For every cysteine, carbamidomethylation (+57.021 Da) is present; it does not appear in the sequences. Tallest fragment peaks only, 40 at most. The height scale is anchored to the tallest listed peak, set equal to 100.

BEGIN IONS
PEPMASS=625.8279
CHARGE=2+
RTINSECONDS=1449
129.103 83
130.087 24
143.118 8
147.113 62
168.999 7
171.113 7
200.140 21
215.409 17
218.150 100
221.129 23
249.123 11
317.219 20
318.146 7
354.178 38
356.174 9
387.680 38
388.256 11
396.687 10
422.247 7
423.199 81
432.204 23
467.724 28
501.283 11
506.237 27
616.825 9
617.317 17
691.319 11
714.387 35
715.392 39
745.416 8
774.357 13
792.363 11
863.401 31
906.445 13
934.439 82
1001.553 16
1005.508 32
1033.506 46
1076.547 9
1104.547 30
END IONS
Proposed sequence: RAYDNATAAVAK
Confidence: confident
Modifications: none
Calculated mass: 1249.6415 Da
Mass error: -0.2 ppm
Intensity explained: 80%
Bond coverage: 7 of 11
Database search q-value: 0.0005
Measured neutral mass: 1249.641 Da
Peptide ends: one end was not made by the enzyme
Fragment annotation: 218.15 is y2+ | 129.10 is y1-H2O+ | 934.44 is b9+ | 423.20 is b8-H2O++ | 147.11 is y1+ | 1033.51 is b10+ | 387.68 is b7-H2O++ | 1005.51 is y10-H2O+ | 863.40 is b8+ | 1104.55 is b11+ | 467.72 is b9++ | 506.24 is b4+ | 130.09 is y1-NH3+ | 432.20 is b8++ | 200.14 is y2-H2O+ | 317.22 is y3+ | 617.32 is precursor-NH3++ | 774.36 is b7-H2O+ | 906.45 is a9+ | 388.26 is y4+ | 792.36 is b7+ | 691.32 is b6+ | 396.69 is b7++ | 616.83 is precursor-H2O++ | 1076.55 is y11-H2O+ | 745.42 is y8+ | 143.12 is internal AV-CO | 171.11 is internal AV

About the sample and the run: For digestion, trypsin was used. Instrument and fragmentation method: Q Exactive HF-X, HCD.